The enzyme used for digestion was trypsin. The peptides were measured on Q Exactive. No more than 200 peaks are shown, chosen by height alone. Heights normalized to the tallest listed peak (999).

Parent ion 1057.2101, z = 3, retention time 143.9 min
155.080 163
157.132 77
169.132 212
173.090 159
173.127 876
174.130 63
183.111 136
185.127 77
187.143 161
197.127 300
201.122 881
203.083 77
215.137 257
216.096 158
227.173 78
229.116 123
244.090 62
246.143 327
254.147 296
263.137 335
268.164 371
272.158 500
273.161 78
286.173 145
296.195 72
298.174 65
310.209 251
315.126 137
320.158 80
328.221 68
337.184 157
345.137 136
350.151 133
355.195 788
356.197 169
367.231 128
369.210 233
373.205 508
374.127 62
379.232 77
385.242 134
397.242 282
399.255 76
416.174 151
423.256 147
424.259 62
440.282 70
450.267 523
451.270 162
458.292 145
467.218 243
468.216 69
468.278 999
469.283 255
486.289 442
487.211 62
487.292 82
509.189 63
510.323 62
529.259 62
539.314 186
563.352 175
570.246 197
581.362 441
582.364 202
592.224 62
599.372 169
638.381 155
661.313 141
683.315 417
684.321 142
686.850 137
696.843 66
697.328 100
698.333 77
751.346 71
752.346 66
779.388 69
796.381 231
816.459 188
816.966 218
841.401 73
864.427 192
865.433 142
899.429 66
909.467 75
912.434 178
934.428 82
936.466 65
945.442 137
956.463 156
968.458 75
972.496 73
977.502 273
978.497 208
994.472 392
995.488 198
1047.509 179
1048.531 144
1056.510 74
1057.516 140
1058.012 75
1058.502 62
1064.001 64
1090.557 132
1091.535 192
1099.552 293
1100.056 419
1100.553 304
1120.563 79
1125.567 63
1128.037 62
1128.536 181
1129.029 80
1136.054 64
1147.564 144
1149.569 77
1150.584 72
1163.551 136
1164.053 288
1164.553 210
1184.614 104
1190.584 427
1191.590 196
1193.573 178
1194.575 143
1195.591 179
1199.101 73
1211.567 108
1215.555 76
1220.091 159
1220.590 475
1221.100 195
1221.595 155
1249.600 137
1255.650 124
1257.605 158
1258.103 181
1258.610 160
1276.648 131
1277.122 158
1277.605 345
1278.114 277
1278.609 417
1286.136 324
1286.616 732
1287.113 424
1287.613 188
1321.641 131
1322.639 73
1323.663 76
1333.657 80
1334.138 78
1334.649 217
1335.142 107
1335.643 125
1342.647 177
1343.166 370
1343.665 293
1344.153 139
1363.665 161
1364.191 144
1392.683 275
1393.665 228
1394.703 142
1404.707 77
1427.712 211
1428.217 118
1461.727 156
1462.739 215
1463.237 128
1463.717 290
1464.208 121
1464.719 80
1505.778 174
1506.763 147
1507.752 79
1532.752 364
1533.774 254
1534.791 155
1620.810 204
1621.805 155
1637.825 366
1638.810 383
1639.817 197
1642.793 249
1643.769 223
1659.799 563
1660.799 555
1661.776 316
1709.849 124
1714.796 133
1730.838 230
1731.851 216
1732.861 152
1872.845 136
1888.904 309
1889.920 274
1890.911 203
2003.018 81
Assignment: TVATLLGGGSDPVISAAPTGAWTHLITDQALN plus a sodium ion in place of a proton (+21.982 Da), site not determined (confidence 40%)
Peaks accounted for: {"468.278": "b5-H2O", "201.122": "b2", "173.127": "a2", "355.195": "b4-H2O", "1659.799": "y15", "1660.799": "y15 iso1", "373.205": "b4", "272.158": "b3", "1220.590": "y24-NH3^2+", "486.289": "b5", "581.362": "b6-H2O", "1100.056": "y21^2+ iso1", "1278.609": "y26-NH3^2+ iso2", "268.164": "internal ATL-H2O", "1277.605": "y26-NH3^2+", "246.143": "y2", "1888.904": "y18", "1100.553": "y21^2+ iso2", "197.127": "internal PV", "254.147": "b3-H2O", "1099.552": "y21^2+", "397.242": "internal PVIS", "1278.114": "y26-NH3^2+ iso1", "1889.920": "y18 iso1", "215.137": "internal TL", "469.283": "b5-H2O iso1", "310.209": "internal PVI", "1642.793": "y15-NH3", "796.381": "y7", "1730.838": "y16", "1334.649": "y27-NH3^2+ iso1", "1731.851": "y16 iso1", "1462.739": "b30^2+", "169.132": "internal PV-CO", "1890.911": "y18 iso2", "582.364": "b6-H2O iso1", "1221.100": "y24-NH3^2+ iso1", "539.314": "internal PVISAA", "1258.103": "y25^2+ iso1", "1342.647": "y27^2+", "599.372": "b6", "356.197": "b4-H2O iso1", "155.080": "internal AT-H2O", "187.143": "internal TL-CO", "1258.610": "y25^2+ iso2", "173.090": "internal AT", "1220.091": "y24-H2O^2+", "1277.122": "y26-H2O^2+", "1257.605": "y25^2+", "1221.595": "y24-NH3^2+ iso2", "638.381": "b7-H2O", "1732.861": "y16 iso2", "458.292": "a5", "286.173": "internal ATL", "1147.564": "y10", "183.111": "b2-H2O", "385.242": "internal VATL", "1090.557": "y21-H2O^2+", "1463.237": "b30^2+ iso1", "1335.643": "y27-NH3^2+ iso3", "229.116": "y2-NH3", "1335.142": "y27-NH3^2+ iso2", "487.292": "b5 iso1", "1333.657": "y11", "273.161": "b3 iso1", "1334.138": "y27-NH3^2+", "227.173": "internal LL", "157.132": "internal AL-CO", "185.127": "internal AL", "399.255": "internal ATLL", "909.467": "y8", "972.496": "b11", "328.221": "internal TLL", "174.130": "a2 iso1"}